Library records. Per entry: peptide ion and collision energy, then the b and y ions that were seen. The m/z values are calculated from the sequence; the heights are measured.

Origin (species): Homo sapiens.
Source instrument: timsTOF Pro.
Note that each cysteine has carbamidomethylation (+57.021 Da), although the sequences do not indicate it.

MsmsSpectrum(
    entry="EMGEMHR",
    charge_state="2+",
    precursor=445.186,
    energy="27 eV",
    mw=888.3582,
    peaks=[(312.178, 3621, "y2"), (318.112, 3567, "b3"), (443.218, 2891, "y3"), (572.261, 1562, "y4"), (629.282, 10000, "y5"), (715.254, 1354, "b6"), (760.323, 3723, "y6")]
)

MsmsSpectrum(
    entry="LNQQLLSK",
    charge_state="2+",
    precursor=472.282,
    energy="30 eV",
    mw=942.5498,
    peaks=[(234.145, 3198, "y2"), (347.229, 10000, "y3"), (460.313, 4768, "y4"), (484.251, 5117, "b4"), (588.372, 2559, "y5"), (597.336, 4709, "b5"), (716.430, 6396, "y6"), (797.452, 1454, "b7"), (830.473, 6045, "y7")]
)

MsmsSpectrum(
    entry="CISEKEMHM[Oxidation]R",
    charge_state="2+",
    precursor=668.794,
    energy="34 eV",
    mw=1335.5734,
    peaks=[(361.154, 5562, "b3"), (459.213, 9248, "y3"), (590.254, 8647, "y4"), (618.292, 5039, "b5"), (847.391, 5938, "y6"), (878.375, 10000, "b7"), (976.434, 1954, "y7")]
)

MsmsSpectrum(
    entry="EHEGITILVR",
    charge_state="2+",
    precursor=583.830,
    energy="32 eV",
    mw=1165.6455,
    peaks=[(267.109, 10000, "b2"), (601.403, 7456, "y5"), (714.487, 6611, "y6"), (771.509, 3813, "y7"), (893.473, 6611, "b8"), (900.551, 6523, "y8")]
)

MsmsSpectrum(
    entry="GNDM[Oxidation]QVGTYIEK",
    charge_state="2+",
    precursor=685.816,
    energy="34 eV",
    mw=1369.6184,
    peaks=[(389.239, 6357, "y3"), (434.134, 4072, "b4"), (552.303, 4358, "y4"), (653.350, 4429, "y5"), (661.261, 6572, "b6"), (710.372, 10000, "y6"), (809.440, 6929, "y7"), (819.330, 3999, "b8"), (937.499, 6143, "y8"), (1084.534, 5498, "y9"), (1199.561, 643, "y10"), (1224.520, 6787, "b11")]
)

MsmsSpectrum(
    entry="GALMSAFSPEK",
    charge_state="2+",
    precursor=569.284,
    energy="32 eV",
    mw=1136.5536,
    peaks=[(373.190, 10000, "b4"), (373.208, 8130, "y3"), (460.240, 7012, "y4"), (607.309, 5796, "y5"), (678.328, 7012, "b7"), (678.346, 9814, "y6"), (765.360, 8315, "b8"), (765.378, 7104, "y7"), (896.418, 9722, "y8"), (991.455, 8315, "b10"), (1009.502, 2056, "y9")]
)

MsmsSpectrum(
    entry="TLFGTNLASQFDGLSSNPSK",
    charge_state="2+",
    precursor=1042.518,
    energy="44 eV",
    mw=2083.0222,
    peaks=[(445.241, 8081, "y4"), (520.277, 7666, "b5"), (532.273, 3250, "y5"), (619.305, 6250, "y6"), (634.320, 2917, "b6"), (747.404, 5249, "b7"), (789.410, 3416, "y8"), (905.473, 5415, "b9"), (1033.531, 10000, "b10"), (1051.505, 4084, "y10"), (1266.596, 7002, "y12"), (1295.627, 2250, "b12"), (1337.633, 3999, "y13")]
)

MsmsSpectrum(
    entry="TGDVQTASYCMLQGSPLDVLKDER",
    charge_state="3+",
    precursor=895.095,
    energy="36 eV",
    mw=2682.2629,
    peaks=[(373.172, 3604, "b4"), (501.230, 10000, "b5"), (547.283, 7134, "y4"), (602.278, 7500, "b6"), (673.315, 3970, "b7"), (735.402, 9189, "y13^2"), (874.463, 4707, "y7"), (880.937, 6323, "y15^2"), (1005.985, 6689, "y17^2"), (1041.503, 4631, "y18^2"), (1084.600, 3381, "y9"), (1092.027, 7427, "y19^2"), (1156.057, 5586, "y20^2"), (1228.653, 3235, "y11")]
)

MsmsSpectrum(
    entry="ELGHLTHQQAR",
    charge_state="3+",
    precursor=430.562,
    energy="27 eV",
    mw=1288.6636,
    peaks=[(370.694, 4675, "y6^2"), (374.215, 9922, "y3"), (495.765, 5747, "y8^2"), (502.273, 10000, "y4"), (524.276, 7202, "y9^2"), (639.332, 3562, "y5"), (740.380, 4675, "y6"), (853.464, 3064, "y7")]
)